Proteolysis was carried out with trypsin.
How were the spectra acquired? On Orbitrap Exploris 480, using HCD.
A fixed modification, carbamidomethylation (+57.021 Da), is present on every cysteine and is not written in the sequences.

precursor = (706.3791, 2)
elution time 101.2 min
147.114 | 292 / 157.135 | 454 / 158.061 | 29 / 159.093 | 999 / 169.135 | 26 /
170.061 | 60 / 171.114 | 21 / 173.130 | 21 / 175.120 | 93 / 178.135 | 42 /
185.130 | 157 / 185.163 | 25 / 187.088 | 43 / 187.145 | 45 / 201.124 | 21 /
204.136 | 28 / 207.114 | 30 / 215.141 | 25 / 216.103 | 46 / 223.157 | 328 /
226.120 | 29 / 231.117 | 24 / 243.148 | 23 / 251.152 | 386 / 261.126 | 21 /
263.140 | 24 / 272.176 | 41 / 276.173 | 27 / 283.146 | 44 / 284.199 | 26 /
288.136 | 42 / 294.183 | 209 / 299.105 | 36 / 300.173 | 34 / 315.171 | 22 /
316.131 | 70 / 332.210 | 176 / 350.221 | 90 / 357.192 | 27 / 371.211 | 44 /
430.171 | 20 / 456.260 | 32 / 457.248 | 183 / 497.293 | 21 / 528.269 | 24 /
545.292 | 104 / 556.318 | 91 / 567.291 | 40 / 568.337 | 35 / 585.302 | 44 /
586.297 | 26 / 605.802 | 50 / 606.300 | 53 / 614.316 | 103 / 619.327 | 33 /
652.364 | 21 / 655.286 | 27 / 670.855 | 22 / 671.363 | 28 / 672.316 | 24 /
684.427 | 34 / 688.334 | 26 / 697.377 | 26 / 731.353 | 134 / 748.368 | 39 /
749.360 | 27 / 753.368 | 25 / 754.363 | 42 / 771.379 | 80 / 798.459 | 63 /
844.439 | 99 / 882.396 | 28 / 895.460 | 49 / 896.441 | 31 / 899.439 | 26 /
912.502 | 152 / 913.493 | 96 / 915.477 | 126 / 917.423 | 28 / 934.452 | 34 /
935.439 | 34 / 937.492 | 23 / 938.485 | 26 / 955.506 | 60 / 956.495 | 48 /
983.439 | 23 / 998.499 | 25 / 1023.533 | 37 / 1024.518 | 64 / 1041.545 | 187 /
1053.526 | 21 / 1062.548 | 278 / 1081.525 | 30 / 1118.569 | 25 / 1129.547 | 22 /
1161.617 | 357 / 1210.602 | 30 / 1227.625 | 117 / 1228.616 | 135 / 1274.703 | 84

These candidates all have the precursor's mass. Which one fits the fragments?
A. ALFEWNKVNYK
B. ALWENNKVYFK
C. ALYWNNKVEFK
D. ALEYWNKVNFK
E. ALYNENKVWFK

Candidate B.

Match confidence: near certain
Annotation: 147.114 is y1 | 157.135 is a2 | 159.093 is imm. W | 185.130 is b2 | 243.148 is internal NK | 263.140 is internal VY | 272.176 is internal LW-CO | 276.173 is y2-H2O | 288.136 is internal WE-CO | 294.183 is y2 | 300.173 is internal LW | 316.131 is internal WE | 357.192 is internal NNK | 371.211 is b3 | 456.260 is internal NNKV | 457.248 is y3 | 556.318 is y4 | 605.802 is y9-NH3²⁺ | 606.300 is y9-NH3²⁺+i | 614.316 is y9²⁺ | 670.855 is y10²⁺ | 697.377 is precursor-H2O²⁺ | 798.459 is y6 | 912.502 is y7 | 937.492 is b8-H2O | 938.485 is b8-NH3 | 955.506 is b8 | 1023.533 is y8-H2O | 1024.518 is y8-NH3 | 1041.545 is y8 | 1118.569 is b9 | 1210.602 is y9-NH3 | 1227.625 is y9